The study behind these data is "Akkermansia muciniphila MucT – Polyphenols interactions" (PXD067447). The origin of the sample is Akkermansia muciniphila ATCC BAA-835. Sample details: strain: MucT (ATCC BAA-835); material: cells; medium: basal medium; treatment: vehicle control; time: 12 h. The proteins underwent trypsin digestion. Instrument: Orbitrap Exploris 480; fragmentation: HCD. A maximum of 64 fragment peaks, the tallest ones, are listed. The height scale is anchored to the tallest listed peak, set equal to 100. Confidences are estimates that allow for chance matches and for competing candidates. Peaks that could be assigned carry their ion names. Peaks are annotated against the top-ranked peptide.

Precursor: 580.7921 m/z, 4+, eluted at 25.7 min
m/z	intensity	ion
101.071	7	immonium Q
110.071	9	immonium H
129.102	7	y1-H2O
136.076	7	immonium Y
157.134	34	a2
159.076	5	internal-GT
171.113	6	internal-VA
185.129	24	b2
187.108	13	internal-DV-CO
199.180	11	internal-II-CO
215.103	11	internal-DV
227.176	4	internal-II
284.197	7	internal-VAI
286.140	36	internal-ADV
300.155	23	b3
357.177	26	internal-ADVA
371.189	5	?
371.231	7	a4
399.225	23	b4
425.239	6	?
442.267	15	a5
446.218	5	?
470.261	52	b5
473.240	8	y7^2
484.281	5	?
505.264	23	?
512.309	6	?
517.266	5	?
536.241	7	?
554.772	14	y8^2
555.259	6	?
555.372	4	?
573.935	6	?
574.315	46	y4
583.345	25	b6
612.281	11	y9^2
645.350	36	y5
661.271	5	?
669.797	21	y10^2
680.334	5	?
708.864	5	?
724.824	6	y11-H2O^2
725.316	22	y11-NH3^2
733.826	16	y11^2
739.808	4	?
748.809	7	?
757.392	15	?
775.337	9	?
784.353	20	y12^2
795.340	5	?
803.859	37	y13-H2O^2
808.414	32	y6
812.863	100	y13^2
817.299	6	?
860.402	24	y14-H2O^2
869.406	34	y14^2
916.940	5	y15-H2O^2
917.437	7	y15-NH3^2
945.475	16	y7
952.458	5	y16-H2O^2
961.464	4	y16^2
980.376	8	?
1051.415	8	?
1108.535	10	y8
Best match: LADVAIIGTQDDYHYAPC(+71.04)RK
Match confidence: 0.70
Measured neutral mass: 2319.139 Da